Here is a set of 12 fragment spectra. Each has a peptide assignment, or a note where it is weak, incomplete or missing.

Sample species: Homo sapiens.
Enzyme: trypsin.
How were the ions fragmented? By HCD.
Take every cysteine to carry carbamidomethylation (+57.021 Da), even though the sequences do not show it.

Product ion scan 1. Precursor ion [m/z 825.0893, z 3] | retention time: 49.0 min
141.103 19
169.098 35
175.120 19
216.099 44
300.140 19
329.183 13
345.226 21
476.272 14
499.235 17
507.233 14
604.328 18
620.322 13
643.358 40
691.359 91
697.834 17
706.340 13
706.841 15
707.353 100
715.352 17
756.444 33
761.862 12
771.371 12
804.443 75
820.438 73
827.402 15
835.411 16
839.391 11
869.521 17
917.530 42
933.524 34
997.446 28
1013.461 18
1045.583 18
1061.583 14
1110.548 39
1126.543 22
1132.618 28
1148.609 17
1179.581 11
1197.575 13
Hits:
  PAMLASHM[Oxidation]SALSQSQLISQMGIR, probability 0.50
  PAMLASHMSALSQSQLISQM[Oxidation]GIR, probability 0.45
Annotated peaks for the first candidate:
141.10,a2
169.10,b2
175.12,y1
216.10,int(SQ)
300.14,b3
329.18,int(LSQ)
345.23,y3
476.27,y4
507.23,b10++
604.33,y5
691.36,y6
804.44,y7
835.41,b16++
917.53,y8
1013.46,b10
1045.58,y9
1126.54,b11
1132.62,y10

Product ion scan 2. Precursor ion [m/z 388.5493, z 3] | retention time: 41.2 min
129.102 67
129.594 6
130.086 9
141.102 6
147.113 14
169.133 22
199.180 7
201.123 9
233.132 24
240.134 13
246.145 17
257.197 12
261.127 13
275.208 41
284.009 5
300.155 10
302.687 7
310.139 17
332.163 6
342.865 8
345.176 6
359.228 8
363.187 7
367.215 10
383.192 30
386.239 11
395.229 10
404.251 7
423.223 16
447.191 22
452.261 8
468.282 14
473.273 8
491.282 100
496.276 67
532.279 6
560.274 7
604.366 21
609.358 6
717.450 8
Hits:
  M[Oxidation]LADLLSEKK, probability 0.99
Annotated peaks:
129.10,y1-H2O
129.59,y2-NH3++
130.09,y1-NH3
147.11,y1
201.12,int(LS)
233.13,a2
246.15,y4++
257.20,y2-H2O
261.13,b2
275.21,y2
300.16,int(LAD)
302.69,y5++
332.16,b3
345.18,int(SEK)
359.23,y6++
367.22,precursor-CH4SO+++
383.19,b4-CH4SO
386.24,y3-H2O
404.25,y3
447.19,b4
452.26,y8++
473.27,y4-H2O
491.28,y4
496.28,b5-CH4SO
532.28,a5
560.27,b5
604.37,y5
609.36,b6-CH4SO
717.45,y6

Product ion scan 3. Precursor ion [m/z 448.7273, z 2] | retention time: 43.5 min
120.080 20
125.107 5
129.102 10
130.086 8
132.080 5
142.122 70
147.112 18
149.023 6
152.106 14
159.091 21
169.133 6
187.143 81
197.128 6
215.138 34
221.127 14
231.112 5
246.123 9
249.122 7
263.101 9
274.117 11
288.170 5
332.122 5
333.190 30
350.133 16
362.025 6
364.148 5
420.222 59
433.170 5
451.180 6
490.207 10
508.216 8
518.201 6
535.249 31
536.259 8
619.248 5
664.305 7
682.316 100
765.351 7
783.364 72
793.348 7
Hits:
  ITFDSWK, probability 0.99
Annotated peaks:
120.08,F immonium
129.10,y1-H2O
130.09,y1-NH3
147.11,y1
159.09,W immonium
187.14,a2
197.13,b2-H2O
215.14,b2
221.13,int(TF-CO)
231.11,int(TF-H2O)
246.12,int(SW-CO)
249.12,int(TF)
263.10,int(FD)
274.12,int(SW)
332.12,int(FDS-H2O)
333.19,y2
350.13,int(FDS)
364.15,int(TFD)
420.22,y3
451.18,int(TFDS)
535.25,y4
664.31,y5-H2O
682.32,y5
765.35,y6-H2O
783.36,y6

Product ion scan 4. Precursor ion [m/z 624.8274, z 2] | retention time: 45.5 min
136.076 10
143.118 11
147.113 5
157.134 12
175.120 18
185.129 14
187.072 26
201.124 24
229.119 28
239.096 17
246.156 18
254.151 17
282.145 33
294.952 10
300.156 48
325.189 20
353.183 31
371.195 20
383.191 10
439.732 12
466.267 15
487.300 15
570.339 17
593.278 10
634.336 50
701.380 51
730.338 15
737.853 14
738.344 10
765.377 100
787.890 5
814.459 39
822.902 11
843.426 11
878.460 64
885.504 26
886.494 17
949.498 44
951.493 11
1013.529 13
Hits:
  EGLALMM[Oxidation]QLAR, probability 0.98
Annotated peaks:
157.13,int(LA-CO)
175.12,y1
185.13,int(LA)
187.07,b2
246.16,y2
282.15,b3-H2O
300.16,b3
353.18,b4-H2O
371.20,b4
383.19,y6++
439.73,y7++
466.27,b5-H2O
487.30,y4
570.34,y5-CH4SO
634.34,y5
701.38,y6-CH4SO
765.38,y6
814.46,y7-CH4SO
878.46,y7
885.50,y8-CH4SO
949.50,y8

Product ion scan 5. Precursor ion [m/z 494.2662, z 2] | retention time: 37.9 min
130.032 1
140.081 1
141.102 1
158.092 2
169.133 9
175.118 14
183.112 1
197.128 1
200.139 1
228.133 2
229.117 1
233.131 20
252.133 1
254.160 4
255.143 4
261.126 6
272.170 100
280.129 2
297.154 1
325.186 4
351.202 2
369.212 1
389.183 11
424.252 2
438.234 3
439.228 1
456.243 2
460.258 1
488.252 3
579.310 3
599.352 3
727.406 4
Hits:
  M[Oxidation]IQVLDPR, probability 0.99
Annotated peaks:
158.09,y1-NH3
175.12,y1
197.13,b2-CH4SO
200.14,int(QV-CO)
228.13,int(QV)
229.12,int(LD)
233.13,a2
254.16,y2-H2O
255.14,y2-NH3
261.13,b2
272.17,y2
325.19,b3-CH4SO
389.18,b3
424.25,b4-CH4SO
456.24,int(QVLD)
460.26,a4
488.25,b4
599.35,y5
727.41,y6

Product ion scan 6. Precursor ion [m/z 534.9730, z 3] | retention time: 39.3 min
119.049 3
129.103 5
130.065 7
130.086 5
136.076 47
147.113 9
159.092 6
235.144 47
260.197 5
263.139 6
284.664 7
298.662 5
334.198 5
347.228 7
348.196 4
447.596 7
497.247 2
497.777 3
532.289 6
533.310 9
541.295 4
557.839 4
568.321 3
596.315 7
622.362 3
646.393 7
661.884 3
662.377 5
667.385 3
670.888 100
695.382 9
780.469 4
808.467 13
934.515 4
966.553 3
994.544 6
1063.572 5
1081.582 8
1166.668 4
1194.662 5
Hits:
  YVPERNVVIWSIK, probability 0.99
Annotated peaks:
129.10,y1-H2O
130.09,y1-NH3
136.08,Y immonium
147.11,y1
159.09,W immonium
235.14,a2
260.20,y2
263.14,b2
347.23,y3
447.60,y11+++
497.25,int(PERN)
533.31,y4
557.84,y9++
596.32,int(PERNV)
622.36,y10++
646.39,y5
661.88,y11-H2O++
662.38,y11-NH3++
670.89,y11++
695.38,int(PERNVV)

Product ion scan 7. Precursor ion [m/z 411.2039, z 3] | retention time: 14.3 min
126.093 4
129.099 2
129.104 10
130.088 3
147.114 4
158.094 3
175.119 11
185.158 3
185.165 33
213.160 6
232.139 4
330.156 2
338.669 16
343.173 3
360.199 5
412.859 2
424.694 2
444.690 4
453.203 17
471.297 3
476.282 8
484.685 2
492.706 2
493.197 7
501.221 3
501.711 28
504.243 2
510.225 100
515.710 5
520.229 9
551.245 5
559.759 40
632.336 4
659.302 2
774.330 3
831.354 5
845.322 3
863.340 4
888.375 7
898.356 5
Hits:
  LVNGGDRCQGR, probability 0.95
Annotated peaks:
158.09,y1-NH3
175.12,y1
185.17,a2
213.16,b2
232.14,y2
330.16,y5-NH3++
338.67,y5++
343.17,y3-NH3
360.20,y3
424.69,y7++
444.69,y8-NH3++
453.20,y8++
501.22,y9-H2O++
501.71,y9-NH3++
510.23,y9++
520.23,y4
551.25,y10-NH3++
559.76,y10++
659.30,y5-NH3
774.33,y6-NH3
831.35,y7-NH3
888.38,y8-NH3

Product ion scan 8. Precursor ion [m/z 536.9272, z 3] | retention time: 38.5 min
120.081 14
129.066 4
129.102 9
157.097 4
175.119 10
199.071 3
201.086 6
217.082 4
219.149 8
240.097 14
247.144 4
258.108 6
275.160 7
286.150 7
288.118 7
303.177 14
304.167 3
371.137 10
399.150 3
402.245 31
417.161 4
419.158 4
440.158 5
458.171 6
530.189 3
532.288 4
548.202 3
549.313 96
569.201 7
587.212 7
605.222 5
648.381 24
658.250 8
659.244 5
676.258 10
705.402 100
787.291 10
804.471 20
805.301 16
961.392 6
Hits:
  EQMSEAEVGVFVQR, probability 0.99
Annotated peaks:
120.08,F immonium
129.10,int(VG-CO)
157.10,int(VG)
175.12,y1
199.07,int(SE-H2O)
201.09,int(EA)
217.08,int(SE)
219.15,int(VF-CO)
240.10,b2-H2O
247.14,int(VF)
258.11,b2
275.16,y4++
286.15,y2-NH3
288.12,int(SEA)
303.18,y2
304.17,int(GVF)
371.14,b3-H2O
402.25,y3
417.16,int(SEAE)
419.16,int(MSEA)
458.17,b4-H2O
532.29,y4-NH3
549.31,y4
587.21,b5-H2O
605.22,b5
648.38,y5
658.25,b6-H2O
676.26,b6
705.40,y6
787.29,b7-H2O
804.47,y7
805.30,b7
961.39,b9

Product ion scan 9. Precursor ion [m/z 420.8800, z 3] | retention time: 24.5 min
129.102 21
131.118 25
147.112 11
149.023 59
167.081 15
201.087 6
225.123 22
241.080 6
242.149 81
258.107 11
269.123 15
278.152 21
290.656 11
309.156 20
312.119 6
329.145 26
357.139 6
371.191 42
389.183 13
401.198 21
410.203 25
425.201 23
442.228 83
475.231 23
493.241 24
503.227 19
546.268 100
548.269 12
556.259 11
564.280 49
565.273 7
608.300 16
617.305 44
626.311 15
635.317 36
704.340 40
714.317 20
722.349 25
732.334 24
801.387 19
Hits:
  LQEAPSAASQMK, probability 0.99
Annotated peaks:
129.10,y1-H2O
147.11,y1
201.09,int(EA)
225.12,b2-NH3
242.15,b2
258.11,int(QE)
278.15,y2
309.16,y6-H2O++
329.15,int(QEA)
371.19,b3
389.18,y3-NH3
401.20,y8-H2O++
410.20,y8++
425.20,b4-NH3
442.23,b4
475.23,y4-H2O
493.24,y4
546.27,y5-H2O
564.28,y5
565.27,y11-H2O++
608.30,b6-H2O
617.31,y6-H2O
626.31,b6
635.32,y6
704.34,y7-H2O
722.35,y7
801.39,y8-H2O

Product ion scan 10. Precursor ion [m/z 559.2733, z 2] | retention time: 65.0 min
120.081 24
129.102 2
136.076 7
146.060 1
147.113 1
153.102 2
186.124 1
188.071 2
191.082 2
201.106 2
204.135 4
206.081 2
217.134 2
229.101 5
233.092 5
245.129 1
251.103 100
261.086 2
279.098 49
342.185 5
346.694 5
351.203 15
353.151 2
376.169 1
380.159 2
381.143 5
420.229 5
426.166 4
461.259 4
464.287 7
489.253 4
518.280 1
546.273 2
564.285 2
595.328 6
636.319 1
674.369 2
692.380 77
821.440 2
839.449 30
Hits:
  DYFPMIFGK, probability 0.99
Annotated peaks:
120.08,F immonium
129.10,y1-H2O
136.08,Y immonium
147.11,y1
186.12,y2-H2O
201.11,int(PM-CO)
204.14,y2
217.13,int(FP-CO)
229.10,int(PM)
245.13,int(FP)
251.10,a2
261.09,b2-H2O
279.10,b2
342.19,int(PMI)
346.69,y6++
351.20,y3
376.17,int(FPM)
420.23,y7++
426.17,b3
464.29,y4
489.25,int(FPMI)
546.27,int(PMIFG)
595.33,y5
692.38,y6
839.45,y7

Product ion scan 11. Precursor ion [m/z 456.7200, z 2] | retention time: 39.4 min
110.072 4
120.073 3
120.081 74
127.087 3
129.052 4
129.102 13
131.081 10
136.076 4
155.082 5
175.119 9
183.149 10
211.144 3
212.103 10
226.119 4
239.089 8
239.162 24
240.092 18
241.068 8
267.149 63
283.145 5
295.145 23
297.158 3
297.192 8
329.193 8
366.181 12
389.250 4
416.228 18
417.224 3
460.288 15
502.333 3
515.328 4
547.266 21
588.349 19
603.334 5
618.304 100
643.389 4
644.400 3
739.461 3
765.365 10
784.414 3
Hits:
  FFAMSGPR, probability 0.90
Annotated peaks:
120.08,F immonium
127.09,int(GP-CO)
155.08,int(GP)
175.12,y1
267.15,a2
295.15,b2
329.19,y3
366.18,b3
416.23,y4
547.27,y5
618.30,y6
765.37,y7

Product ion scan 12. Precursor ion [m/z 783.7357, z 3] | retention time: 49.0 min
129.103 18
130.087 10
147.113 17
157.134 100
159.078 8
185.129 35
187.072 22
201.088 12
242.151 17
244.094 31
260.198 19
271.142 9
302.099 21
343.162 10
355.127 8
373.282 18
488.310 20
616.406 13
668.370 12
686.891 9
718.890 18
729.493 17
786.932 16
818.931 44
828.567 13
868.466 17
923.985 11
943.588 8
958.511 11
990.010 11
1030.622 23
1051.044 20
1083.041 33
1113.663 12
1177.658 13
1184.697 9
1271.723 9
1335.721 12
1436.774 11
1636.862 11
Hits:
  ALGEDQVAETSAM[Oxidation]SDVLKDILK, probability 0.99
Annotated peaks:
129.10,y1-H2O
130.09,y1-NH3
147.11,y1
157.13,a2
159.08,int(SA)
185.13,b2
187.07,int(GE)
201.09,int(AE)
242.15,b3
244.09,int(DQ)
260.20,y2
302.10,int(GED)
343.16,int(DQV)
373.28,y3
488.31,y4
616.41,y5
668.37,y12++
686.89,y13-CH4SO++
718.89,y13++
729.49,y6
786.93,y15-CH4SO++
818.93,y15++
828.57,y7
868.47,y16++
923.99,y17-NH3++
943.59,y8
990.01,y18++
1030.62,y9
1051.04,y20-CH4SO++
1083.04,y20++
1113.66,y10-CH4SO
1177.66,y10
1184.70,y11-CH4SO
1271.72,y12-CH4SO
1335.72,y12
1436.77,y13
1636.86,y15